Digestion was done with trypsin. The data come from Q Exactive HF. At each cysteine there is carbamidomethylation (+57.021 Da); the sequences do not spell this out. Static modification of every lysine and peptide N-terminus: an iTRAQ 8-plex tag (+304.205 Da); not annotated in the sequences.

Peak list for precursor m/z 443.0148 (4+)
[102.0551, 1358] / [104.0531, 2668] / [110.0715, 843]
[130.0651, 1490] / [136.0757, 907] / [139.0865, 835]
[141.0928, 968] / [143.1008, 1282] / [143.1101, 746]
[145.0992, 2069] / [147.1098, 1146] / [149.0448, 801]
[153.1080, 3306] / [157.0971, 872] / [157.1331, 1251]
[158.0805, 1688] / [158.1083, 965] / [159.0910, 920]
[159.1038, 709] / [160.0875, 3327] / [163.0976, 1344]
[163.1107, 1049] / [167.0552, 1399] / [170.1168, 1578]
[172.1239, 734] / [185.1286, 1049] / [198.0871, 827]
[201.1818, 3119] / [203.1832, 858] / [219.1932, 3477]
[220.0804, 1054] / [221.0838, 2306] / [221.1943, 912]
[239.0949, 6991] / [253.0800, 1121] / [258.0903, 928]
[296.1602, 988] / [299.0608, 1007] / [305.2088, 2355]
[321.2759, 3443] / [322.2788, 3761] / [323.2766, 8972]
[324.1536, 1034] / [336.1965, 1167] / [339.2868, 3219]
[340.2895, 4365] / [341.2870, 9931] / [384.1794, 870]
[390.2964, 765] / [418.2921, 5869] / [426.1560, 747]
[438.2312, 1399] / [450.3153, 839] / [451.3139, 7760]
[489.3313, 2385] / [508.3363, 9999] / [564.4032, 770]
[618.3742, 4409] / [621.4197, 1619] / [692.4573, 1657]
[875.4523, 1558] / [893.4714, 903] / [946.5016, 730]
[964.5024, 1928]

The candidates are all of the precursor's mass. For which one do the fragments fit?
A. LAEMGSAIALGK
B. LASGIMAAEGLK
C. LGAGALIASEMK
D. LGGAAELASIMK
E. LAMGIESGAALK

A; LAEMGSAIALGK.

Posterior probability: 0.99
Explained peaks:
mz,ion
451.31,y1
508.34,y2
621.42,y3
692.46,y4
418.29,b1
489.33,b2
618.37,b3
893.47,b6
964.50,b7
875.45,b6-H2O
390.30,a1
102.06,immonium E
104.05,immonium M
305.21,tag ion